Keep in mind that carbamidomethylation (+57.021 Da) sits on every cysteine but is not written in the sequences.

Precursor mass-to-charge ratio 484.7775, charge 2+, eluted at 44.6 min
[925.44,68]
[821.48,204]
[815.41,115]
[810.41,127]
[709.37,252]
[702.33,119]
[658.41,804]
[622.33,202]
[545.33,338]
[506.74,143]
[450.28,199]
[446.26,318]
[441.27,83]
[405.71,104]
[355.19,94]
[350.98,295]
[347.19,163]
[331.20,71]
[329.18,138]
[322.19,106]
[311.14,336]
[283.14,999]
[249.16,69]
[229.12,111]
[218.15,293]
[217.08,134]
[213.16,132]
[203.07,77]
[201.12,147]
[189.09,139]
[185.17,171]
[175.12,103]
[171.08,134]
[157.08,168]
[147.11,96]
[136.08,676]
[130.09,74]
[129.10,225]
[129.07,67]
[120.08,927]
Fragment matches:
147.11,y1 +K
218.15,y2 +A
347.19,y3 +E
446.26,y4 +V
545.33,y5 +V
658.41,y6 +L
821.48,y7 +Y
311.14,b2 +FY
129.10,y1-18
130.09,y1-17
201.12,y2-17
329.18,y3-18
283.14,a2
185.17,internal LV-28
213.16,internal LV
229.12,internal VE
441.27,internal LVVE
120.08,imm(F)
136.08,imm(Y)
Candidates, best first:
  FYLVVEAK (prob. 99%)
Modifications: none
Molecular formula: C48H73N9O12
Protein match: Protocadherin Fat 3 (FAT3, Q8TDW7)
Species: Homo sapiens
Measured neutral mass: 967.540 Da
Residues whose order the peaks leave open: none

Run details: The analysed material came from Homo sapiens. Cleavage enzyme: trypsin. Peptide fragmentation: HCD.